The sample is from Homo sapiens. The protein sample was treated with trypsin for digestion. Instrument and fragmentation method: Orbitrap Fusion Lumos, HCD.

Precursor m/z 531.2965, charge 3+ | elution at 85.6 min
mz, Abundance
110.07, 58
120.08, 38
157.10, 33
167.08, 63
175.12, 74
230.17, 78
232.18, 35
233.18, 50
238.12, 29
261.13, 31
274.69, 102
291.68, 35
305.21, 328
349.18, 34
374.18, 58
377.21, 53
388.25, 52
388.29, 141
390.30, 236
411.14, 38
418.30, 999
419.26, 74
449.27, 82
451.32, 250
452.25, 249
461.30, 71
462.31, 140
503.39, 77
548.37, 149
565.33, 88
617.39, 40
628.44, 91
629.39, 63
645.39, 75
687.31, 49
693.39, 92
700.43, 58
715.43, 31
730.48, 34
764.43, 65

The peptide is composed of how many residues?
Its length is 8 residues.

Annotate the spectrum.
451.32 [y1], 548.37 [y2], 274.69 [y2^2+], 452.25 [b1], 565.33 [b2], 693.39 [b3], 764.43 [b4], 617.39 [y3-98], 349.18 [y3-18^2+], 730.48 [y4-98], 629.39 [b3-64], 700.43 [b4-64], 305.21 [whole tag]

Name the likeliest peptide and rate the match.
[TMTpro]-M[Oxidation]LQAIS[Phospho]PK[TMTpro] (high) / [TMTpro]-M[Oxidation]LQALS[Phospho]PK[TMTpro] (very low)

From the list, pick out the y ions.
y1 and y2.